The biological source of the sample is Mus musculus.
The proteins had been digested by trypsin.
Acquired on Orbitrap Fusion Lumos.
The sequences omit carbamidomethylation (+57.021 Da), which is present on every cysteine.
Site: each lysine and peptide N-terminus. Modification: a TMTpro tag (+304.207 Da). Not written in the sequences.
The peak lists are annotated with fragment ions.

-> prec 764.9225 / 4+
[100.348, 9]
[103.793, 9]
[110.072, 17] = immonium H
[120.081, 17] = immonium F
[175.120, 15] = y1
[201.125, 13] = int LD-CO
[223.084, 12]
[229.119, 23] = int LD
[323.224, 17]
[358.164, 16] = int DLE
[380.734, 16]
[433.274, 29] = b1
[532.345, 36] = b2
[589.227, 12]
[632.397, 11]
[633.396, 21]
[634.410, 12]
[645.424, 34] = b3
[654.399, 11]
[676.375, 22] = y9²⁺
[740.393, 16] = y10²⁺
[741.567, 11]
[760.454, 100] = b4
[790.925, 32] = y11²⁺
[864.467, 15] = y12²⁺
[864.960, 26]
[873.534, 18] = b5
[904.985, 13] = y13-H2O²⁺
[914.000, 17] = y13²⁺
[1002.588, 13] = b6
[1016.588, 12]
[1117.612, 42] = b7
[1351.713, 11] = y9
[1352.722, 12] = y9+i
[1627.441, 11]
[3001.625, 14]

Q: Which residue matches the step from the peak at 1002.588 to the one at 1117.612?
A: The step is 115.024; aspartate (D) has residue mass 115.027 and matches it.

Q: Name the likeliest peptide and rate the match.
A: QVLDLEDLVFTQGSHFMANKR
Match confidence: very strong

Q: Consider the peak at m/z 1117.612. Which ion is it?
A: The signal at m/z 1117.612 is annotated b7: the first 7 residues (QVLDLED), charge 1+.

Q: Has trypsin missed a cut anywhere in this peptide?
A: Yes, 1; the enzyme did not cut after K20.